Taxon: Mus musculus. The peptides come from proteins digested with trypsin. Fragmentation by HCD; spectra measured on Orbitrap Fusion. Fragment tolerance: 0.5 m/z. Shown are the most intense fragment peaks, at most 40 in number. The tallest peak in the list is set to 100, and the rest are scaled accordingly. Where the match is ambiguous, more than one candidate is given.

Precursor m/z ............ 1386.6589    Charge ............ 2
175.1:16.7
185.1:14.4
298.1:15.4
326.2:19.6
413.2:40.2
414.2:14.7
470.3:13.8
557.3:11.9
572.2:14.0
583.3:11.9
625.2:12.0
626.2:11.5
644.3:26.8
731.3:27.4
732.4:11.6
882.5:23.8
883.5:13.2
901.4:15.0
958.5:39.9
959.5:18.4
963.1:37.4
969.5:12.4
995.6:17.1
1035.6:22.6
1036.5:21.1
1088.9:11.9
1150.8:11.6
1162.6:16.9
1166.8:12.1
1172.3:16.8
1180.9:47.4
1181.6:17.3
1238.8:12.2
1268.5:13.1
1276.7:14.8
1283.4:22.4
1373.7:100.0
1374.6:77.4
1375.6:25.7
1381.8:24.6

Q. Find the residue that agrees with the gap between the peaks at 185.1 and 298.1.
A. The residue matching the gap of 113.0 is leucine or isoleucine (L/I), residue mass 113.1.

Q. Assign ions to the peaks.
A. 175.1 = y1, 185.1 = b2, 298.1 = b3, 413.2 = b4, 414.2 = b4 13C, 625.2 = b6, 644.3 = y6, 731.3 = y7, 732.4 = y7 13C, 882.5 = b9, 883.5 = b9 13C, 901.4 = y9, 958.5 = y10, 959.5 = y10 13C, 995.6 = b10, 1162.6 = y12, 1180.9 = y24²⁺, 1268.5 = b13-H2O, 1276.7 = y13, 1373.7 = y14, 1374.6 = y14 13C, 1381.8 = b14-H2O

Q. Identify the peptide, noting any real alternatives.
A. SPLDPDSGLLSCTLPNGFGGLSGPEGER, probability 0.99

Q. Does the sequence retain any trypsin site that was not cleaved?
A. No missed sites.